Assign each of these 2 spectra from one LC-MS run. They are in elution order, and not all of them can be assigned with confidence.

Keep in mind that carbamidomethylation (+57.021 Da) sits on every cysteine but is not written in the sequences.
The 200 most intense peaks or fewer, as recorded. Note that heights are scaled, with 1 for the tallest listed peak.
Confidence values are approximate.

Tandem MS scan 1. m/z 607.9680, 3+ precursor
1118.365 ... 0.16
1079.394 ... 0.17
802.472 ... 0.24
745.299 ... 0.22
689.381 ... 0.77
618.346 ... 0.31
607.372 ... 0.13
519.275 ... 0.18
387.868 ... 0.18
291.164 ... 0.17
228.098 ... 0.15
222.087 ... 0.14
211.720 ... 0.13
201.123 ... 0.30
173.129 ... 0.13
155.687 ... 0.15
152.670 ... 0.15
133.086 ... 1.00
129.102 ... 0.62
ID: N(+0.98)GEDLGSAFQLAVDLSGK
Assignment confidence: probable
Fragment matches: 129.102 y_1-H2O | 291.164 y_3 | 519.275 y_5 | 618.346 y_6 | 689.381 y_7 | 745.299 b_8 | 802.472 y_8

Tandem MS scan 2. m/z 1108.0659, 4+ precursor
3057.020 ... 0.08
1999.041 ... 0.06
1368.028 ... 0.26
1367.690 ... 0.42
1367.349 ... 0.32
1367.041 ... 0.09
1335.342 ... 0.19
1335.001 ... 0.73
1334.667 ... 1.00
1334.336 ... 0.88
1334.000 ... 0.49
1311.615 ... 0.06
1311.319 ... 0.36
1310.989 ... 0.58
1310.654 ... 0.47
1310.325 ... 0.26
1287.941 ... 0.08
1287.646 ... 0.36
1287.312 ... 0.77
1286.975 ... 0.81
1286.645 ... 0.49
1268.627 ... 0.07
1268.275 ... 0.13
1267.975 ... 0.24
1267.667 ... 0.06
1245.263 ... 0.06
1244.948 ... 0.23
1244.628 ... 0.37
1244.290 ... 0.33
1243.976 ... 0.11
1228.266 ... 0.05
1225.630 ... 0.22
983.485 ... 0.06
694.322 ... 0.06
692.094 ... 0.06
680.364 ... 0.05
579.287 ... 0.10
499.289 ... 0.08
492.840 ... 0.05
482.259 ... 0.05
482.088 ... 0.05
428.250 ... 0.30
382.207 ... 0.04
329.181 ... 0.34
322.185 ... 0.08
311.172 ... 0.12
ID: NTLVAAGAGGQVLVFELSEEATERELEPIRIDLPDDQEFR via the M+2 peak
Assignment confidence: uncertain
Fragment matches: 311.172 b_3-H2O | 322.185 y_2 | 329.181 b_3 | 428.250 b_4 | 482.259 b_5-NH3 | 499.289 b_5 | 579.287 y_4 | 680.364 b_8-H2O | 694.322 y_5 | 1243.976 y_32^3+ | 1286.645 b_25^2+ | 1310.325 y_35^3+ | 1310.654 y_35^3+ isotope | 1310.989 y_35^3+ 2nd isotope | 1311.319 y_35^3+ 3rd isotope | 1334.000 y_36^3+ | 1334.336 y_36^3+ isotope | 1334.667 y_36^3+ 2nd isotope | 1335.001 y_36^3+ 3rd isotope | 1367.041 y_37^3+

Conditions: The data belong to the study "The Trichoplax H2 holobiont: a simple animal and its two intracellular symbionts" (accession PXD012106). Sample from Trichoplax sp. H2. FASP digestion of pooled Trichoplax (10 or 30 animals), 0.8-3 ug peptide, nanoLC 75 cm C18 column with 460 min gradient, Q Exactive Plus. The sample: material: whole animals. The digest was prepared with trypsin. Fragmentation by HCD.